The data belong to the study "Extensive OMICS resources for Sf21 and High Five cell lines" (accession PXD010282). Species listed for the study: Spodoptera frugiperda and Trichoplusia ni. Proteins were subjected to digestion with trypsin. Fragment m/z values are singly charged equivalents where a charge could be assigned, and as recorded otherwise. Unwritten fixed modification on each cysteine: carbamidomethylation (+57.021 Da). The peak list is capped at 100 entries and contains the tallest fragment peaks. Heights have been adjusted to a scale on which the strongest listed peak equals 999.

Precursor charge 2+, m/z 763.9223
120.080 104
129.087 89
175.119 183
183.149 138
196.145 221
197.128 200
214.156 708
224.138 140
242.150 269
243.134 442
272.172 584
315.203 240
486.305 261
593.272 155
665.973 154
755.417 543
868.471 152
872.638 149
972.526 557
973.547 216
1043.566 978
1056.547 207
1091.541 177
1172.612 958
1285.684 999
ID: QLIEANQMLTLPR
Reliability: very high
Elemental formula: C66H115N19O20S | Theoretical neutral mass: 1525.8286 Da | Error: +0.9 ppm | Intensity explained: 75% | Backbone bonds with an ion: 7 of 12 | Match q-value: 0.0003 | Protein: DnaJ homolog subfamily C member 16 (LOC113504633, A0A7E5WQ33) | Neutral mass: 1525.830 Da
Fragment annotation: 175.12: y1, 272.17: y2, 486.31: y4, 972.53: y8, 1043.57: y9, 1172.61: y10, 1285.68: y11, 242.15: b2, 224.14: b2-18, 214.16: a2, 755.42: precursor-17(2+), 243.13: int IE